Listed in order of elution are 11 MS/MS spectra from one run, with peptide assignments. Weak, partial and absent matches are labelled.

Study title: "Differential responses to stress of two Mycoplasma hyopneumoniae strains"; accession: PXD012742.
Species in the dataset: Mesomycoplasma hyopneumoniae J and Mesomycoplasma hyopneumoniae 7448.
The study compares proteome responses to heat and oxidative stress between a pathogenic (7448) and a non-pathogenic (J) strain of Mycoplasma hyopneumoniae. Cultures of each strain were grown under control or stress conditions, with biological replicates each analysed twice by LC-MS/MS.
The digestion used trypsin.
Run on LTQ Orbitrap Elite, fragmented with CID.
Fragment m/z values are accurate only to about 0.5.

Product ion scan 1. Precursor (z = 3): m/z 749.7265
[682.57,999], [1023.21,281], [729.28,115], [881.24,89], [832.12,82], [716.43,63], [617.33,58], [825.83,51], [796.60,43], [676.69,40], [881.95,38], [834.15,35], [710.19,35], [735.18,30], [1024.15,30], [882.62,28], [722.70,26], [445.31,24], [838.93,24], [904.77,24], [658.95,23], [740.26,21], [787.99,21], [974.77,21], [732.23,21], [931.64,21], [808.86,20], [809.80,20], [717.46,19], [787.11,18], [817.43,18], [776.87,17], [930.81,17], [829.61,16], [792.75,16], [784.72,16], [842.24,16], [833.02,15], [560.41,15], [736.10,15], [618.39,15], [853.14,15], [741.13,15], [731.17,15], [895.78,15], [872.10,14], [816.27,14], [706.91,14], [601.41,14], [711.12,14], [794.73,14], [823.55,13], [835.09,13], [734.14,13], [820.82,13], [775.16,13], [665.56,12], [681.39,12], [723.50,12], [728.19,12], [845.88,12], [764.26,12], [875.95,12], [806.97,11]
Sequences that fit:
  TTPSVVAFKN[+0.9840]NEEIVGDAAKR, likely, 70%
  TTPSVVAFKNN[+0.9840]EEIVGDAAKR, unlikely, 25%
The peaks do not settle the modification site.
Taxon: Mesomycoplasma hyopneumoniae
Precursor neutral mass: 2246.158 Da
Annotated peaks, assuming the first:
445.31	y4
617.33	y6
716.43	y7
658.95	y12^2+
796.60	y14^2+
832.12	y15^2+
881.24	y16^2+
974.77	y18^2+
1023.21	y19^2+
682.57	y19^3+
931.64	b9
618.39	y6 isotope
717.46	y7 isotope

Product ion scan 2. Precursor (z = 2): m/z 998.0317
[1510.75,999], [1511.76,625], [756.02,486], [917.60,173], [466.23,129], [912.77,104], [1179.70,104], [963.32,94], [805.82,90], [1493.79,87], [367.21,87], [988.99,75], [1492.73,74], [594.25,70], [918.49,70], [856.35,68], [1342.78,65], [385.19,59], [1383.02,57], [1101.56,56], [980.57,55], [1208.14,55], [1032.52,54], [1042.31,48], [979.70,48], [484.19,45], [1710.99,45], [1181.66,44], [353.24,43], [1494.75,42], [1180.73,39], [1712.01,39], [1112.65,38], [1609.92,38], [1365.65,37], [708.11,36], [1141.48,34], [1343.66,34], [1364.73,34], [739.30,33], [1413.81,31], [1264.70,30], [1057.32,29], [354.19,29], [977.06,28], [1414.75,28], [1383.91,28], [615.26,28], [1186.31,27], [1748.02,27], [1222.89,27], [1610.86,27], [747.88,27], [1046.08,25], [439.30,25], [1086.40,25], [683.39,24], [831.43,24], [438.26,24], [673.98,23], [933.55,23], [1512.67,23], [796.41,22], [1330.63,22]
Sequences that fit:
  AVITVPAYFDNAQREATK at M+1, probable, 95%
Elemental formula: C89H140N24O28
Calculated monoisotopic mass: 1993.0269 Da
Taxon: Mesomycoplasma hyopneumoniae
Precursor neutral mass: 1994.049 Da (M+1 peak)
Annotated peaks:
917.60	y8
1032.52	y9
1179.70	y10
1342.78	y11
1413.81	y12
1510.75	y13
756.02	y13^2+
1609.92	y14
805.82	y14^2+
1710.99	y15
912.77	y16^2+
385.19	b4
484.19	b5
1492.73	y13-18
1493.79	y13-17
367.21	b4-18
466.23	b5-18
918.49	y8 isotope
1180.73	y10 isotope
1343.66	y11 isotope
1414.75	y12 isotope
1494.75	y13-17 isotope
1511.76	y13 isotope
1610.86	y14 isotope
1712.01	y15 isotope

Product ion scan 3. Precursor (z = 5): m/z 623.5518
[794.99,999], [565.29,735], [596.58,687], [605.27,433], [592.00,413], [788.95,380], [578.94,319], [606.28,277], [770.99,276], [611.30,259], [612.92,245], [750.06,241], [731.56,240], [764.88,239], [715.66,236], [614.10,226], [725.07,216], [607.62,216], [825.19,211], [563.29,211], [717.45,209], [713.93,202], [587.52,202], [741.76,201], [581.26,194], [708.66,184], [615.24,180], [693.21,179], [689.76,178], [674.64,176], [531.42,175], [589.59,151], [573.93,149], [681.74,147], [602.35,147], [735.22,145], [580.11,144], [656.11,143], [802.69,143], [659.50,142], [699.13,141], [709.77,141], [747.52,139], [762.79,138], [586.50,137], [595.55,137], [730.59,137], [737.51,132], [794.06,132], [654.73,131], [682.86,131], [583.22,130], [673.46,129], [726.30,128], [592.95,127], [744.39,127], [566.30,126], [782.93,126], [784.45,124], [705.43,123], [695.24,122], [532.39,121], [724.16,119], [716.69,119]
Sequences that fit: unknown
Precursor neutral mass: 3112.723 Da

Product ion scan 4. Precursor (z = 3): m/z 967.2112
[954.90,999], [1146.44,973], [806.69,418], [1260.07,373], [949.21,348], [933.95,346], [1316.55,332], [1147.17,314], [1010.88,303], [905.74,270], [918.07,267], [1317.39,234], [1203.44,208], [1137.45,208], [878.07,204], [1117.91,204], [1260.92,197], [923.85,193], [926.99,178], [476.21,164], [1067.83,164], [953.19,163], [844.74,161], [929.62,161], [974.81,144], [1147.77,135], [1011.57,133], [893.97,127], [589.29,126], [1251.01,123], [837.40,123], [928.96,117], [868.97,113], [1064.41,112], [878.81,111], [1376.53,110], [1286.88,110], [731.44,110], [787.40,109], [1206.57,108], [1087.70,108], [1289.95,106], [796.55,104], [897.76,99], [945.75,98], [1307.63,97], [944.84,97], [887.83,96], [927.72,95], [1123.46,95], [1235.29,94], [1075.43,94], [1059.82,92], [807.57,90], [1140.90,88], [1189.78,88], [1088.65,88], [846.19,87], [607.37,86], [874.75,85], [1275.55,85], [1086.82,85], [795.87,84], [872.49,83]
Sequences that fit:
  EHINIGTIGHVDHGKTTLTAAISTVLAK at M+2, probable, 90%
Elemental formula: C127H213N37O40
Calculated monoisotopic mass: 2896.5771 Da
Taxon: Mesomycoplasma hyopneumoniae
Precursor neutral mass: 2898.612 Da (M+2 peak)
Annotated peaks:
731.44	y7
1087.70	y11
1289.95	y13
806.69	y16^2+
1010.88	y20^2+
1117.91	y22^2+
1146.44	y23^2+
1260.07	y25^2+
1316.55	y26^2+
607.37	b5
1140.90	b22^2+
476.21	b4-18
589.29	b5-18
1088.65	y11 isotope

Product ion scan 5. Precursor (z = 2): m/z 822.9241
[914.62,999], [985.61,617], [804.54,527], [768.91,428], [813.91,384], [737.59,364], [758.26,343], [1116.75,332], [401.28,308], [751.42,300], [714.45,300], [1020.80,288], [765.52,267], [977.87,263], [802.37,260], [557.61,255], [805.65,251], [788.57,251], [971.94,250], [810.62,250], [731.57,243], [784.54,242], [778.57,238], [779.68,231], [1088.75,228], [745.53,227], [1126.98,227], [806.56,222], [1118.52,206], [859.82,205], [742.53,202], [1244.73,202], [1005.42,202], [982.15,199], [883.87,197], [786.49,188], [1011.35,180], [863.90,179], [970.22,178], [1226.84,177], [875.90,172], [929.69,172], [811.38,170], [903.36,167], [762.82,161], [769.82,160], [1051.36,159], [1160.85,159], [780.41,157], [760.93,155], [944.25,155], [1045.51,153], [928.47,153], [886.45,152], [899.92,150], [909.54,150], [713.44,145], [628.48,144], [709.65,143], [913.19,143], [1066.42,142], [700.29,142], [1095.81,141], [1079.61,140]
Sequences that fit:
  N[+0.9840]LQTAMAGDNAGVLLR, likely, 65%
  NLQ[+0.9840]TAMAGDNAGVLLR, unlikely, 30%
The peaks do not settle the modification site.
Taxon: Mesomycoplasma hyopneumoniae
Precursor neutral mass: 1643.834 Da
Annotated peaks, assuming the first:
401.28	y3
557.61	y5
628.48	y6
742.53	y7
914.62	y9
985.61	y10
1116.75	y11
731.57	b7
788.57	b8
903.36	b9
1088.75	b11
1244.73	b13
713.44	b7-18
714.45	b7-17
886.45	b9-17
813.91	p-18^2+

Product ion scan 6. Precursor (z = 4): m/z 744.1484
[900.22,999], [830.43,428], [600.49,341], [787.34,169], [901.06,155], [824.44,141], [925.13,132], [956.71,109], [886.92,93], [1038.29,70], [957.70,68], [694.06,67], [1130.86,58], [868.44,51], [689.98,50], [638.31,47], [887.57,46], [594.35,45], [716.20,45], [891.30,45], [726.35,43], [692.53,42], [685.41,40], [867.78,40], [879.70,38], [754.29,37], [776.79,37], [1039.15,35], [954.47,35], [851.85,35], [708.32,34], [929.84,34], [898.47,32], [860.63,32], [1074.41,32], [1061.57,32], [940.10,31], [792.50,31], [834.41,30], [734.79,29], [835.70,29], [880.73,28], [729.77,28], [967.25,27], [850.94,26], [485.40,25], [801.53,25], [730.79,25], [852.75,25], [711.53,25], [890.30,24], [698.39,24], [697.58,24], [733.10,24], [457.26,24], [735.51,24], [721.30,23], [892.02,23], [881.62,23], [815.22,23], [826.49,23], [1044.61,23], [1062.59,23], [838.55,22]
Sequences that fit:
  LSNGIEVNAYIPGEGHNLQEHSIVLIR at M+1, likely, 75%
  LSNGIEVNAYIPGEGHN[+0.9840]LQEHSIVLIR, unlikely, 15%
  LSNGIEVNAYIPGEGHNLQ[+0.9840]EHSIVLIR, unlikely, 5%
A deamidated peptide is hard to tell from a heavier isotope of the unmodified one.
Taxon: Mesomycoplasma hyopneumoniae
Precursor neutral mass: 2972.564 Da (M+1 peak)
Annotated peaks, assuming the first:
900.22	y16^2+
600.49	y16^3+
956.71	y17^2+
830.43	y22^3+
886.92	y24^3+
925.13	y25^3+
485.40	b5
898.47	b9
1061.57	b10
787.34	y21^3+ or b22^3+
824.44	y22-18^3+ or y22-17^3+
1062.59	b10 isotope

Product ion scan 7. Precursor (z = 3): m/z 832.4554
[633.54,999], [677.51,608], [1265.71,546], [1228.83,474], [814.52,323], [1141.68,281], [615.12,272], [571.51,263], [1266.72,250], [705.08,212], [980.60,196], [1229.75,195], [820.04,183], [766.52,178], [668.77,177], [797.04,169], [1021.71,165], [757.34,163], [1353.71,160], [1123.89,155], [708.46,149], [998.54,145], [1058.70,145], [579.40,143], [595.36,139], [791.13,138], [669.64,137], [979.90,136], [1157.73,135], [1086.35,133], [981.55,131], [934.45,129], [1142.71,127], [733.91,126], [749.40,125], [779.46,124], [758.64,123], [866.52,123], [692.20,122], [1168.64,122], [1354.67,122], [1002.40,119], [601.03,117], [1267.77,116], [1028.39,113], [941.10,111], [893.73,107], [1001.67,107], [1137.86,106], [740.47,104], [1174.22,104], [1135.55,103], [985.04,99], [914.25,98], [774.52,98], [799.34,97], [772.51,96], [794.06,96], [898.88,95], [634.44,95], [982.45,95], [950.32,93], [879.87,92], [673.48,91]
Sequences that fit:
  SKKIGILTSGGDAPGMNSAISFLTK at M+2, confident, 98%
Elemental formula: C109H185N29O35S
Calculated monoisotopic mass: 2492.3309 Da
Taxon: Mesomycoplasma hyopneumoniae
Precursor neutral mass: 2494.344 Da (M+2 peak)
Annotated peaks:
595.36	y5
708.46	y6
779.46	y7
866.52	y8
980.60	y9
1168.64	y11
1265.71	y12
633.54	y12^2+
740.47	b7
1157.73	b12
579.40	b12^2+
1228.83	b13
615.12	b13^2+
692.20	b15^2+
814.52	b17^2+
893.73	b19^2+
950.32	b20^2+
1123.89	b23^2+
1174.22	b24^2+
981.55	y9 isotope
1229.75	b13 isotope
1266.72	y12 isotope

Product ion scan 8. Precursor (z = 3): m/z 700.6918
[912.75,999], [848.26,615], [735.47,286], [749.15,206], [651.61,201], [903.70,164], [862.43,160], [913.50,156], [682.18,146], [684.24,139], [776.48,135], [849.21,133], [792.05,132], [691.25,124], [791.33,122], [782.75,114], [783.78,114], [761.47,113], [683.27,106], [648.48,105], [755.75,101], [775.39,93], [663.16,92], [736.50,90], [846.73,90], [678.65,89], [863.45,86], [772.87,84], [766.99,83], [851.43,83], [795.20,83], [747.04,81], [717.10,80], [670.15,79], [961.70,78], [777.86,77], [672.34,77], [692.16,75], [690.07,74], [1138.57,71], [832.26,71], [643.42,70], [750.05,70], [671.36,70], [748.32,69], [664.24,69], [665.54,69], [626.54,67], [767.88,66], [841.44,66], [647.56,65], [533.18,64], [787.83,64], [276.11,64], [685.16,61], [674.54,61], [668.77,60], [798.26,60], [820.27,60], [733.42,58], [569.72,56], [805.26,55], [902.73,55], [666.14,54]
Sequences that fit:
  FKEIQEAYEILSDETKR at M+1, probable, 95%
Elemental formula: C93H147N23O32
Calculated monoisotopic mass: 2098.0582 Da
Taxon: Mesomycoplasma hyopneumoniae
Precursor neutral mass: 2099.054 Da (M+1 peak)
Annotated peaks:
648.48	y5
735.47	y6
961.70	y8
663.16	y11^2+
791.33	y13^2+
848.26	y14^2+
912.75	y15^2+
651.61	y16^3+
276.11	b2
1138.57	b9
626.54	b10^2+
903.70	y15-18^2+
736.50	y6 isotope

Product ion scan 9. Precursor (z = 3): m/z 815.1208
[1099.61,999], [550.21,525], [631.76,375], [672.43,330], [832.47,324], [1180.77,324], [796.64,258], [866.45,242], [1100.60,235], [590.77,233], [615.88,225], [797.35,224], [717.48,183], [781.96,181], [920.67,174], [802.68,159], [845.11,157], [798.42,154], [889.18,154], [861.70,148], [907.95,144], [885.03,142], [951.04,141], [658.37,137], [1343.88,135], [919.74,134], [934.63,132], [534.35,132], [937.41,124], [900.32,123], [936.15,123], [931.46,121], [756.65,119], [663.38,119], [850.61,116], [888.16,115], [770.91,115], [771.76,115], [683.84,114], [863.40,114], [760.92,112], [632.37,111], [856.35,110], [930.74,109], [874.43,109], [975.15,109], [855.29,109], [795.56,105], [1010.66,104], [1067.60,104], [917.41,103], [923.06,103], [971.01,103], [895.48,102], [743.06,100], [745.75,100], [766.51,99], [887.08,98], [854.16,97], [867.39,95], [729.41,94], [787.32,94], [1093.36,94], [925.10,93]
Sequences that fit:
  TVLDRGIAALGIYPAVDPLASSSR at M+1, probable, 90%
Elemental formula: C108H180N30O34
Calculated monoisotopic mass: 2441.3278 Da
Taxon: Mesomycoplasma hyopneumoniae
Precursor neutral mass: 2442.341 Da (M+1 peak)
Annotated peaks:
717.48	y7
832.47	y8
931.46	y9
1099.61	y11
550.21	y11^2+
631.76	y12^2+
1010.66	b10
1067.60	b11
534.35	b11^2+
1180.77	b12
1343.88	b13
756.65	b15^2+
672.43	b13^2+ or y20^3+
1100.60	y11 isotope

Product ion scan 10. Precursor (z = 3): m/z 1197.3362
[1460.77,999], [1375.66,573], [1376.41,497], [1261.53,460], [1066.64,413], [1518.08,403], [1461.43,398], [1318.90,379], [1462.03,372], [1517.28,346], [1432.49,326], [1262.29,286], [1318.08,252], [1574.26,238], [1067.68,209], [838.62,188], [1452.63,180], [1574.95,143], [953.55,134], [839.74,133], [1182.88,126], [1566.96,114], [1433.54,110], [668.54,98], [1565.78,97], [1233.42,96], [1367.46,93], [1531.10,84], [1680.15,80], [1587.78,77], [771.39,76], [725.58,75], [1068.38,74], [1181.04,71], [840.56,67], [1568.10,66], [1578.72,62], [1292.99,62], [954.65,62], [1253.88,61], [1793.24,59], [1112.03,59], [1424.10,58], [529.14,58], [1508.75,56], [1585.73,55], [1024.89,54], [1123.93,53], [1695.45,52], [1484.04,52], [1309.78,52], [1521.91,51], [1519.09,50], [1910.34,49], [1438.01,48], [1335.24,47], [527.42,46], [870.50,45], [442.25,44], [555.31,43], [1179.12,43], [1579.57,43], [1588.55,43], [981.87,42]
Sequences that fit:
  AKEIILGIDLGTTNSVVAIIEN[+0.9840]QKPVVLENPNGK at M+2, possible, 40%
  AKEIILGIDLGTTNSVVAIIENQKPVVLENPN[+0.9840]GK at M+2, unlikely, 15%
  AKEIILGIDLGTTN[+0.9840]SVVAIIENQKPVVLENPNGK at M+2, unlikely, 15%
  AKEIILGIDLGTTNSVVAIIENQ[+0.9840]KPVVLENPNGK at M+2, unlikely, 10%
Taxon: Mesomycoplasma hyopneumoniae
Precursor neutral mass: 3588.987 Da (M+2 peak)
Annotated peaks, assuming the first:
529.14	y5
771.39	y7
870.50	y8
1438.01	y13
1566.96	y14
1182.88	y22^2+
1233.42	y23^2+
1318.08	y25^2+
1375.66	y26^2+
1432.49	y27^2+
1460.77	y28^2+
1517.28	y29^2+
1574.26	y30^2+
442.25	b4
555.31	b5
668.54	b6
725.58	b7
838.62	b8
953.55	b9
1587.78	b30^2+
1452.63	y28-17^2+
527.42	a5
1066.64	y10 or b10
1261.53	y24^2+ or b24^2+
954.65	b9 isotope
1568.10	y14 isotope

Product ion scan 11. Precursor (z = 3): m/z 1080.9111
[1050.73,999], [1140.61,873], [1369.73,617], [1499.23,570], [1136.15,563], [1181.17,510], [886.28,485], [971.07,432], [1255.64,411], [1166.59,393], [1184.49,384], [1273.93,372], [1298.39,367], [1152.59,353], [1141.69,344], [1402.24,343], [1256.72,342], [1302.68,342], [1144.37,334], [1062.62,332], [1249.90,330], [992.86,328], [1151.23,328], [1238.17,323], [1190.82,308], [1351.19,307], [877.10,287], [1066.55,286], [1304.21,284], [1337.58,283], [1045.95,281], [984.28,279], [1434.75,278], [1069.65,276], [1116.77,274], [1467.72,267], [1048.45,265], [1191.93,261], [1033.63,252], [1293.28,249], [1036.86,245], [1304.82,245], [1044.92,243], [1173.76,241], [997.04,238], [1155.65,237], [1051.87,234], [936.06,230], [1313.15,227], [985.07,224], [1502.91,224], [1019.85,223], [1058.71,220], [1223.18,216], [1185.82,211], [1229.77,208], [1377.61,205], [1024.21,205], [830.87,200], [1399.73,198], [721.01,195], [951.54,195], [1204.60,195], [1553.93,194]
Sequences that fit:
  VVMPSTPYDTKGLLIAAINDPDPVVFLEPK at M+1, probable, 90%
Elemental formula: C150H239N33O44S
Calculated monoisotopic mass: 3238.7199 Da
Taxon: Mesomycoplasma hyopneumoniae
Precursor neutral mass: 3239.711 Da (M+1 peak)
Annotated peaks:
1140.61	y10
1255.64	y11
1369.73	y12
1553.93	y14
1313.15	y24^2+
971.07	y27^3+
1502.91	b14
936.06	b18^2+
992.86	b19^2+
1050.73	b20^2+
1377.61	b26^2+
1434.75	b27^2+
1499.23	b28^2+
1304.21	b25^2+ or y24-18^2+
1141.69	y10 isotope
1256.72	y11 isotope